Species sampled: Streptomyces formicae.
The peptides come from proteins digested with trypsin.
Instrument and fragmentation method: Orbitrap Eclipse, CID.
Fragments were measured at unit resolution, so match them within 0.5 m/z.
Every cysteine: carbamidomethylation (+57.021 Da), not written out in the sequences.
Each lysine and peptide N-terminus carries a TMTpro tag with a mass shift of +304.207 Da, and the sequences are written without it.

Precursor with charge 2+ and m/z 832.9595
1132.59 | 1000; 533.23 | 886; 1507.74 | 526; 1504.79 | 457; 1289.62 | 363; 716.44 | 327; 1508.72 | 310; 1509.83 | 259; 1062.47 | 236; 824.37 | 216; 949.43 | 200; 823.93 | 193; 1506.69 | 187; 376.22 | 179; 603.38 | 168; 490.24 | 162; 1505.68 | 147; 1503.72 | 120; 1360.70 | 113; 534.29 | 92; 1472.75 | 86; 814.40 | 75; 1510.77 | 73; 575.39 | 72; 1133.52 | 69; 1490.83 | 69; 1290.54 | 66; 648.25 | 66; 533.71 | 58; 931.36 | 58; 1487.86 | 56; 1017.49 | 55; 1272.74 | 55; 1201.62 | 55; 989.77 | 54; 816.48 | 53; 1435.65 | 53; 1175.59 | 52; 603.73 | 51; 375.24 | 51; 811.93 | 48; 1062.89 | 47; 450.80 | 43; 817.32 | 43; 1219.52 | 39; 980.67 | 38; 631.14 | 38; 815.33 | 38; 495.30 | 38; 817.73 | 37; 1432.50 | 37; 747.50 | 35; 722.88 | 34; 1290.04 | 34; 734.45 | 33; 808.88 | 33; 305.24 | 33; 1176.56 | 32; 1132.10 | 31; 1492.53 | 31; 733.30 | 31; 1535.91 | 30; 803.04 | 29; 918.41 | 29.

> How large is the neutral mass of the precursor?
M = (m/z − 1.00728) × 2 = 1663.904 Da.

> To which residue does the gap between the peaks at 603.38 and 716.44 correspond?
The interval measures 113.06 and matches leucine or isoleucine (L/I), residue mass 113.08.

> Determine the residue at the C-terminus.
Arginine, symbol R.

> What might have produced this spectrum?
ANLLDSVDSASLR
Est. probability: 99%
Competing matches: none in contention

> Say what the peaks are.
375.24 is y3, 376.22 is b1, 490.24 is b2, 533.23 is y5, 575.39 is a3, 603.38 is b3, 648.25 is y6, 716.44 is b4, 747.50 is y7, 814.40 is b5-NH3, 815.33 is b5-NH3 M+1, 816.48 is y8-H2O, 823.93 is p-H2O^2, 918.41 is b6, 931.36 is y9-H2O, 949.43 is y9, 1017.49 is b7, 1062.47 is y10, 1132.59 is b8, 1133.52 is b8 M+1, 1175.59 is y11, 1176.56 is y11 M+1, 1201.62 is b9-H2O, 1219.52 is b9, 1289.62 is y12, 1360.70 is b11-NH3, 1472.75 is b12-H2O, 1490.83 is b12

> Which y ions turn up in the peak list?
y3, y5, y6, y7, y9, y10, y11 and y12.

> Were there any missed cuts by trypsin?
No.

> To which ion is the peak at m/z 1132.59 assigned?
The peak at m/z 1132.59 is b8: the first 8 residues (ANLLDSVD), charge 1+.

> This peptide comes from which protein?
Large ribosomal subunit protein bL19 (rplS, A0A291QGZ9), residues 2 to 14.